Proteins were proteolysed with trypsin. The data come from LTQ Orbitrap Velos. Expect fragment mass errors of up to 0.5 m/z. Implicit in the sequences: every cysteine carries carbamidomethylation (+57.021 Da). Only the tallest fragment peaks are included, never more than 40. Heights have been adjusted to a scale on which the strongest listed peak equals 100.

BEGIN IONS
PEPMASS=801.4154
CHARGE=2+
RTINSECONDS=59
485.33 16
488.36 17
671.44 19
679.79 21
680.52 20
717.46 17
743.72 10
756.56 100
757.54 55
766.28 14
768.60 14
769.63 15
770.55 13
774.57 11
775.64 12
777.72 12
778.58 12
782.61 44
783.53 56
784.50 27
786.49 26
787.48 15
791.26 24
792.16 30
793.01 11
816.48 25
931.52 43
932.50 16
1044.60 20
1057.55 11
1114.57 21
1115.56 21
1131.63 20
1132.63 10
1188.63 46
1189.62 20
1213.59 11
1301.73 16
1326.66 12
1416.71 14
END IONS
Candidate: GKDLGSLDVNDVIEK, very high, 99%
Molecular formula: C68H116N18O26; Calculated mass: 1600.8308 Da; Bond coverage: 11 of 14; Residues the ladder does not order: G1-K2, N10-D11, E14-K15
Peak labels: y4 = 488.36, b7 = 671.44, y6 = 717.46, b8 = 786.49, b8 13C = 787.48, precursor-18(2+) = 792.16, y7 = 816.48, y8 = 931.52, y8 13C = 932.50, y9 = 1044.60, b11 = 1114.57, y10 = 1131.63, y10 13C = 1132.63, y11 = 1188.63, y11 13C = 1189.62, b12 = 1213.59, y12 = 1301.73, b13 = 1326.66, y13 = 1416.71